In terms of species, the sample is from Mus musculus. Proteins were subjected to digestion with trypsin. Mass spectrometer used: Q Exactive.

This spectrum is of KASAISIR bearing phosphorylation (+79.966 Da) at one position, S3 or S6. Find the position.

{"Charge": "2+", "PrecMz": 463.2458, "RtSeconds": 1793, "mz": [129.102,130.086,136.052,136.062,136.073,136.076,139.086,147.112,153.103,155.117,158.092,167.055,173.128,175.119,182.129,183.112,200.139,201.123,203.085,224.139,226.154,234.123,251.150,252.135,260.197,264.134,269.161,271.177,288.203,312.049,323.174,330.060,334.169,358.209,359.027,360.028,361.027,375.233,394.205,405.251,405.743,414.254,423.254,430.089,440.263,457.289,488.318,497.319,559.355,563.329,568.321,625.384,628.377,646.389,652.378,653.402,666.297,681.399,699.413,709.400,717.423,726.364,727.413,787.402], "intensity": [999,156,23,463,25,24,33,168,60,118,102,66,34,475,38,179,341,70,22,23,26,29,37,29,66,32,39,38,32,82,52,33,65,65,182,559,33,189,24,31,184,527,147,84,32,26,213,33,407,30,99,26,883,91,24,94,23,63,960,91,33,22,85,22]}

The assignment to S3 agrees with y3 at 375.233, y4 at 488.318 and y5 at 559.355, while the assignment to S6 does not. The peptide is KAS[Phospho]AISIR; the site is S3.

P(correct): 99%
Matched peaks:
* 158.092 = y1-NH3
* 173.128 = internal IS-CO
* 175.119 = y1
* 182.129 = b2-H2O
* 183.112 = b2-NH3
* 200.139 = b2
* 201.123 = internal IS
* 269.161 = b3-H3PO4
* 271.177 = y2-NH3
* 288.203 = y2
* 358.209 = y3-NH3
* 375.233 = y3
* 414.254 = precursor-H3PO4++
* 488.318 = y4
* 559.355 = y5
* 628.377 = y6-H3PO4
* 653.402 = b7-H3PO4
* 699.413 = y7-H3PO4